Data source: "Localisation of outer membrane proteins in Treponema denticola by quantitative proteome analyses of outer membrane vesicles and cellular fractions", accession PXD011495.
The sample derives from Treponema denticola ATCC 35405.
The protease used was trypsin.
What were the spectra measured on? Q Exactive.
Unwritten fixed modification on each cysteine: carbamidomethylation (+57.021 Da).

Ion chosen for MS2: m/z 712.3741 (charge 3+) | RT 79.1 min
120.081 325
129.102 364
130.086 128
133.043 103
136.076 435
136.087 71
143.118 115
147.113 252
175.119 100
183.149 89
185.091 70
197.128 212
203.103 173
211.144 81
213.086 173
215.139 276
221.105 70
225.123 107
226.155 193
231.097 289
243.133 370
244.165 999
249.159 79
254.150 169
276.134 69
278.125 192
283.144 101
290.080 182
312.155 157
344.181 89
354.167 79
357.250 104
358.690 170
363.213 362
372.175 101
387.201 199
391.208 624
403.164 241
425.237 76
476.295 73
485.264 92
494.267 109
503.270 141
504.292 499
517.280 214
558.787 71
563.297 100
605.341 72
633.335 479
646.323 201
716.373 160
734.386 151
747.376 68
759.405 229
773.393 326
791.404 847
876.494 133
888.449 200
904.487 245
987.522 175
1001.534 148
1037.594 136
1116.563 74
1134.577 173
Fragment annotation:
147.113 → y(1)+ +K
244.165 → y(2)+ +P
357.250 → y(3)+ +L
517.280 → y(4)+ +C
646.323 → y(5)+ +E
759.405 → y(6)+ +L
888.449 → y(7)+ +E
1001.534 → y(8)+ +L
221.105 → b(2)+ +(+26)-HG
278.125 → b(3)+ +G
391.208 → b(4)+ +I
504.292 → b(5)+ +L
633.335 → b(6)+ +E
734.386 → b(7)+ +T
791.404 → b(8)+ +G
904.487 → b(9)+ +I
503.270 → b(10)++ +T
1134.577 → b(11)+ +E
129.102 → y(1)-H2O+
130.086 → y(1)-NH3+
226.155 → y(2)-H2O+
716.373 → b(7)-H2O+
358.690 → b(7)-H2O++
773.393 → b(8)-H2O+
387.201 → b(8)-H2O++
987.522 → b(10)-H2O+
494.267 → b(10)-H2O++
1116.563 → b(11)-H2O+
558.787 → b(11)-H2O++
136.087 → a(1)+
363.213 → a(4)+
476.295 → a(5)+
605.341 → a(6)+
876.494 → a(9)+
183.149 → int LP-CO
197.128 → int IT-H2O
203.103 → int ET-CO
211.144 → int LP
213.086 → int ET-H2O
215.139 → int IT
225.123 → int LE-H2O
231.097 → int ET
243.133 → int LE
290.080 → int EC
344.181 → int LET
354.167 → int ELE-H2O
372.175 → int ELE
403.164 → int LEC
485.264 → int ELEL
133.043 → imm(C(cam))
Shortlist:
* (+26)-HGGILETGITELELECLPK 85%
* other 15%
Mods: an acetaldehyde adduct on the N-terminus | Calculated mass: 2134.0980 Da | Precursor error: +1.2 ppm | Share of listed intensity explained: 85% | Bonds covered: 17 of 18 | Source protein: Large ribosomal subunit protein bL25 (rplY, Q73N16) | Residues: 118-136 | Species: Treponema denticola | Observed mass: 2134.100 Da